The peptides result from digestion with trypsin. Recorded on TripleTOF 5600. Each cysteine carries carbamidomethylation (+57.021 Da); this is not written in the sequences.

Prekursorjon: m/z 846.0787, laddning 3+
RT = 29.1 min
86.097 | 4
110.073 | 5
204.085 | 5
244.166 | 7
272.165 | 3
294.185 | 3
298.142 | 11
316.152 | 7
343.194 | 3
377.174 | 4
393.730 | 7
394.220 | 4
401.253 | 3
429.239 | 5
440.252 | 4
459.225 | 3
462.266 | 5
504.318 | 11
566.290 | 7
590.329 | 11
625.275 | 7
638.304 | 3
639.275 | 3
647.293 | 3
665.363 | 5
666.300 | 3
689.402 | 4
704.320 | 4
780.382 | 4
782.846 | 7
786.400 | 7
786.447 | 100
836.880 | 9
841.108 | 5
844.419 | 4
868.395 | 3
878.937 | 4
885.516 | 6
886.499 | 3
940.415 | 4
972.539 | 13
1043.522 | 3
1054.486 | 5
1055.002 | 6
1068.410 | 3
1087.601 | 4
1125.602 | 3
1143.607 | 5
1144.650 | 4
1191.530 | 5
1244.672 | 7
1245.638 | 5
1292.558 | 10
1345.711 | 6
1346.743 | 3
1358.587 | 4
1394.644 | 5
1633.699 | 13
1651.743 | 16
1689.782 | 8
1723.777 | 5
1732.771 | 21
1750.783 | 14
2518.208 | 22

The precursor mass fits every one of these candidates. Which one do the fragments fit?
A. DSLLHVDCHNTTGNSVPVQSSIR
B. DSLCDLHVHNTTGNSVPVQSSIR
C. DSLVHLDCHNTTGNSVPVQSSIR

Candidate A: DSLLHVDCHNTTGNSVPVQSSIR. Count the b and y ions that match: 23 for A, 18 for B and 20 for C.

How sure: almost certain, 99%
Fragment matches:
786.447  y7+
1732.771  b16-H2O+
1651.743  b15+
1750.783  b16+
1633.699  b15-H2O+
972.539  y9+
298.142  b3-H2O+
590.329  y5+
1292.558  b11+
316.152  b3+
566.290  b5+
1244.672  y12+
393.730  y7++
782.846  b14++
1345.711  y13+
1055.002  y19++ isotope
885.516  y8+
1191.530  b10+
110.073  imm. H
1054.486  y19++
665.363  b6+
429.239  b4+
462.266  y4+
1143.607  y11+
689.402  y6+
86.097  imm. L/I
780.382  b7+
878.937  y16++
940.415  b8+
1125.602  y11-H2O+